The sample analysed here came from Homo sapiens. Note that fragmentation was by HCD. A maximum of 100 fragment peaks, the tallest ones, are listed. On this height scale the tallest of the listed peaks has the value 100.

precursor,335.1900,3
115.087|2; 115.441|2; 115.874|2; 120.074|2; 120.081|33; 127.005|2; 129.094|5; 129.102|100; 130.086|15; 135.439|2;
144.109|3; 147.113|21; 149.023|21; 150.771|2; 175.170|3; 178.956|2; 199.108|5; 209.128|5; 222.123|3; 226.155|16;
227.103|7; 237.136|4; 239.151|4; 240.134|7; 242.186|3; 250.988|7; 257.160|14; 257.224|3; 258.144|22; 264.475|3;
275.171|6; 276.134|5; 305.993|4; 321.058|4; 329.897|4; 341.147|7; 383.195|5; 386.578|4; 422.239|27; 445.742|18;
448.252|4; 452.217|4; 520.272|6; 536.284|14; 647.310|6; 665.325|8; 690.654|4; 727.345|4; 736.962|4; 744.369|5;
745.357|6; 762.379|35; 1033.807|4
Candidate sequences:
#1 IKPENFQK (0.99)
Modified residues: none | Formula: C46H74N12O13 | Error: -1.7 ppm | Protein match: Glutamyl aminopeptidase (ENPEP, Q07075) | Taxon: Homo sapiens | Precursor neutral mass: 1002.548 Da | Residues the ladder does not order: none
Peak identities: 147.113 y1, 275.171 y2, 422.239 y3, 536.284 y4, 665.325 y5, 762.379 y6, 445.742 y7++, 242.186 b2, 129.102 y1-H2O, 130.086 y1-NH3, 257.160 y2-H2O, 258.144 y2-NH3, 647.310 y5-H2O, 744.369 y6-H2O, 745.357 y6-NH3, 199.108 internal PE-CO, 226.155 internal KP, 227.103 internal PE, 276.134 internal FQ, 341.147 internal PEN, 120.081 imm. F